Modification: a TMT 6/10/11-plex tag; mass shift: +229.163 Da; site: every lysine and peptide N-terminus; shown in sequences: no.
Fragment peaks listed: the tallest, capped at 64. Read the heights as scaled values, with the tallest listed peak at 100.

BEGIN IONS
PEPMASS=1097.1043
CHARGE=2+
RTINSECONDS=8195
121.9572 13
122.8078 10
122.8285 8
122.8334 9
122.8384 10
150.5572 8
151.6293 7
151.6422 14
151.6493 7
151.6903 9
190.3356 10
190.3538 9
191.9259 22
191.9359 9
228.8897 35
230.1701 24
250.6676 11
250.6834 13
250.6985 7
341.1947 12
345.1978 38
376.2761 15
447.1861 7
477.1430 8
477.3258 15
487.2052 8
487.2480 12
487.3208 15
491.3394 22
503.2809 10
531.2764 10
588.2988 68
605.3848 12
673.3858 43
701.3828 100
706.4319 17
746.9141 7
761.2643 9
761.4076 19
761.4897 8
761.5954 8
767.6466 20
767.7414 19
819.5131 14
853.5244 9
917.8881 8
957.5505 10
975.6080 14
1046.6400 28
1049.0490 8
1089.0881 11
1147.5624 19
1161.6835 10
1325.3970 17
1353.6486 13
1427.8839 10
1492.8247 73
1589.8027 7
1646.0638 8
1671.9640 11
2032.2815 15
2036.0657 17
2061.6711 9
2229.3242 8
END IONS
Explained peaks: 230.17 -> intact tag, 345.20 -> b1, 376.28 -> y1, 447.19 -> internal PAYD, 477.33 -> y2, 503.28 -> a2, 531.28 -> b2, 588.30 -> b3, 605.38 -> y3, 673.39 -> a4, 701.38 -> b4, 706.43 -> y4, 746.91 -> y12++, 819.51 -> y5, 975.61 -> y7, 1046.64 -> y8, 1147.56 -> b8, 1492.82 -> y12
Top hit: DWGIPAYDAGVLTQTK
Assignment confidence: 99%
PTMs: only the fixed ones
Molecular formula: C95[13C]8H159N21[15N]2O29
Monoisotopic mass: 2192.1883 Da
Mass error: +2.6 ppm
Explained intensity: 49%
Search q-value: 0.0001
Protein: Aspartyl/glutamyl-tRNA(Asn/Gln) amidotransferase subunit B (gatB, A0AAC9Q1Z1)
Position in protein: 307-322
Order not fixed by the main ion series: P5-D8, G10-V11

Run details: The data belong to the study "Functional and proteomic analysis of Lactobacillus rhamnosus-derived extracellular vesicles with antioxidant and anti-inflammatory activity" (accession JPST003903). Source species: Lacticaseibacillus rhamnosus. Sample conditions: strain: BS-Pro-8 (KCTC 15876BP); material: bacterial vesicles (extracellular vesicles and cell-derived vesicles, pooled); method: TMT 6-plex, nano-LC C18, Orbitrap Exploris 480; tmt channels: extracellular vesicles and cell-derived vesicles. Proteins were proteolysed with trypsin. Fragmentation by HCD.